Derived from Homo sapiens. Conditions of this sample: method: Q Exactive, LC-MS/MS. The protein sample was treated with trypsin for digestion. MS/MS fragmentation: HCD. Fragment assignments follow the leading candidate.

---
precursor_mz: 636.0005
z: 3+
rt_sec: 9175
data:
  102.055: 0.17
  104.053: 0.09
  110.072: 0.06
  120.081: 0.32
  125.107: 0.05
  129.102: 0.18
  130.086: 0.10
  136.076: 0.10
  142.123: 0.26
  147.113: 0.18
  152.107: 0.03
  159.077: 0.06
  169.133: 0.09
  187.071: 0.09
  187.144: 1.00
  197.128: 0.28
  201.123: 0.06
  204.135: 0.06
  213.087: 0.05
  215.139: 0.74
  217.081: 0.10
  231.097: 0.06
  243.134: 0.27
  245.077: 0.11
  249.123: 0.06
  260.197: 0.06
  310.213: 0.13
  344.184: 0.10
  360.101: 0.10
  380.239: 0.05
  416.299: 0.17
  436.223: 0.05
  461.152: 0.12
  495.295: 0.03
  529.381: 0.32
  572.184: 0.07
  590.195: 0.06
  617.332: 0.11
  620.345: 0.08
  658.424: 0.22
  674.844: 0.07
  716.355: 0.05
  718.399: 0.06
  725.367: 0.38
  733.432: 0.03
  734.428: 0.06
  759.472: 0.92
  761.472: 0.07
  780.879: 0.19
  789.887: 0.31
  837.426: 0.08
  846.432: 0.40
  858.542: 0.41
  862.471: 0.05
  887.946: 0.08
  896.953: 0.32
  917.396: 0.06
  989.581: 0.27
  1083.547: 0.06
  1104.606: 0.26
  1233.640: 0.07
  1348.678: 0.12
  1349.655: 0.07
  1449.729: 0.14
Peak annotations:
187.144 → a2
759.472 → y6
215.139 → b2
858.542 → y7
846.432 → y14++
725.367 → y12++
529.381 → y4
896.953 → y15++
789.887 → y13++
197.128 → b2-H2O
243.134 → int(LE)
989.581 → y8
1104.606 → y9
658.424 → y5
780.879 → y13-H2O++
147.113 → y1
129.102 → y1-H2O
102.055 → imm. E
416.299 → y3
1449.729 → y12
310.213 → b3-H2O
1348.678 → y11
461.152 → int(TDED)
245.077 → int(DE)
617.332 → y10++
130.086 → y1-NH3
217.081 → int(TD)
360.101 → int(DED)
344.184 → int(TLE)
104.053 → imm. M
887.946 → y15-H2O++
837.426 → y14-H2O++
674.844 → y11++
1233.640 → y10
231.097 → int(ET)
201.123 → int(VT)
260.197 → y2
716.355 → y12-H2O++
213.087 → int(ET-H2O)
380.239 → y6++
495.295 → y8++
Best match: ITLETDEDMVTEIRLK 0.99
Formula: C81H140N20O30S; Precursor mass error: +1.7 ppm; Protein: Splicing factor 3B subunit 3 (SF3B3, Q15393); Residues: 313-328